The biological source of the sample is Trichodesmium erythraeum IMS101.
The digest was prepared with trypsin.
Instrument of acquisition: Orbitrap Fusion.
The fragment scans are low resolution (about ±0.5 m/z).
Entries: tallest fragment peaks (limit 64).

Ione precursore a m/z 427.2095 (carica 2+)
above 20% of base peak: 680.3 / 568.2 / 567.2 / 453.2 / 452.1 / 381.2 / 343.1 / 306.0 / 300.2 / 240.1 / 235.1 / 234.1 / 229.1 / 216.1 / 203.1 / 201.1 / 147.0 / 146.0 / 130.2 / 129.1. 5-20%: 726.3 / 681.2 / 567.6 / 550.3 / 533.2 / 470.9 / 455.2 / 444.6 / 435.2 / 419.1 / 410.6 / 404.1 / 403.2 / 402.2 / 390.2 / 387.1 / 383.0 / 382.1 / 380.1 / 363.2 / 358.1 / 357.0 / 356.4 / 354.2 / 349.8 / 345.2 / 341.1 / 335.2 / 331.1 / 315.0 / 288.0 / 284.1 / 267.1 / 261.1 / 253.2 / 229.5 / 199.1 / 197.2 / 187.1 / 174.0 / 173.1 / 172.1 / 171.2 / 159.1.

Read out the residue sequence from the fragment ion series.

Converting the precursor at m/z 427.2095 (2+) to neutral mass gives 852.404 Da.

y ladder from the C-terminus, baseline water + proton = 19.018:
y2 234.1: +215.1 = a gap that could be K/Q + S, or N + T
y3 381.2: +147.1 = F
y4 452.1: +70.9 = A
y5 567.2: +115.1 = D
y6 680.3: +113.1 = L/I
Gap between the last y ion and the whole peptide (MH+): 173.1 = unidentified residues

b ladder, starting at 1.007 for a proton, read from the N-terminus:
b 174.0: +173.0 = unidentified residues
b 402.2: +228.2 = a gap that could be D + L/I, or E + V, or M + P, or N + N

Result: <gap 173.0>LDAF<gap 215.1>, incomplete where a mass is shown. Read L as L or I.

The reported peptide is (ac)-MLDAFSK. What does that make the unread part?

- (ac)-M: calculated 173.051, observed 173.0
- SK: calculated 215.127, observed 215.1
Whole peptide: calculated 852.405 Da, measured 852.404.

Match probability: 99%
Annotation: 234.1 (y(2)) | 381.2 (y(3)) | 452.1 (y(4)) | 567.2 (y(5)) | 680.3 (y(6)) | 174.0 (b(1)) | 402.2 (b(3)) | 129.1 (y(1)-H2O) | 435.2 (y(4)-NH3) | 146.0 (a(1)) | 681.2 (y(6) M+1)